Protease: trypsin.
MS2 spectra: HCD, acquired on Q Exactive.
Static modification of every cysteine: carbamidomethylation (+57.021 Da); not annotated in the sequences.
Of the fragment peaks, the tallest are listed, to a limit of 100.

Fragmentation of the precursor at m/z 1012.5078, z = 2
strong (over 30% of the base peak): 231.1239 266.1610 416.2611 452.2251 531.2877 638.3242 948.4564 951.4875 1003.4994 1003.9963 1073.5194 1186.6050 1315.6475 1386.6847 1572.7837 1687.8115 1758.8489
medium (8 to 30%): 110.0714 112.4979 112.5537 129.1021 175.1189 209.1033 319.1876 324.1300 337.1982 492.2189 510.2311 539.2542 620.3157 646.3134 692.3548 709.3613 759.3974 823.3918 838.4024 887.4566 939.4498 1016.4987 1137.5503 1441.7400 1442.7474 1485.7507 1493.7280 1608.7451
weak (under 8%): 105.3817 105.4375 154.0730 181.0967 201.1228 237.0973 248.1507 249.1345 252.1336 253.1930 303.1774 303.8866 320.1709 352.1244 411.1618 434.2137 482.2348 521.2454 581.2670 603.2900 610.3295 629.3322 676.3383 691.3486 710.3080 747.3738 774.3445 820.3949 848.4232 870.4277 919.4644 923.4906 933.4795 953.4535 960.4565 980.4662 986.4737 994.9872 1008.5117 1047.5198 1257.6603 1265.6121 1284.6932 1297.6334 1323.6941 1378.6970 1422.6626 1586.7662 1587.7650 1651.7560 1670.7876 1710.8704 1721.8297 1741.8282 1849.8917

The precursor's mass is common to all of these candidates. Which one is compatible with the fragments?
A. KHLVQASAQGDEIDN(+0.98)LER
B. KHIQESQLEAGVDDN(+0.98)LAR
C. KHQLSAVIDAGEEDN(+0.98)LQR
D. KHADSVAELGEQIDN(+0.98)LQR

Answer: D

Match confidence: 99%
Ions assigned: 175.1189 y1, 303.1774 y2, 416.2611 y3, 531.2877 y4, 646.3134 y5, 759.3974 y6, 887.4566 y7, 1016.4987 y8, 1073.5194 y9, 1186.6050 y10, 1315.6475 y11, 1386.6847 y12, 1485.7507 y13, 1572.7837 y14, 1687.8115 y15, 1758.8489 y16, 948.4564 y17++, 266.1610 b2, 337.1982 b3, 452.2251 b4, 539.2542 b5, 638.3242 b6, 709.3613 b7, 838.4024 b8, 951.4875 b9, 1008.5117 b10, 1137.5503 b11, 1265.6121 b12, 1378.6970 b13, 1493.7280 b14, 1608.7451 b15, 1721.8297 b16, 1849.8917 b17, 870.4277 y7-NH3, 1297.6334 y11-H2O, 1670.7876 y15-NH3, 1741.8282 y16-NH3, 939.4498 y17-H2O++, 248.1507 b2-H2O, 249.1345 b2-NH3, 319.1876 b3-H2O, 320.1709 b3-NH3, 434.2137 b4-H2O, 521.2454 b5-H2O, 620.3157 b6-H2O, 691.3486 b7-H2O, 820.3949 b8-H2O, 933.4795 b9-H2O, 610.3295 a6, 923.4906 a9, 1003.4994 precursor-H2O++, 1003.9963 precursor-NH3++, 209.1033 internal HA, 324.1300 internal HAD, 411.1618 internal HADS, 110.0714 imm. H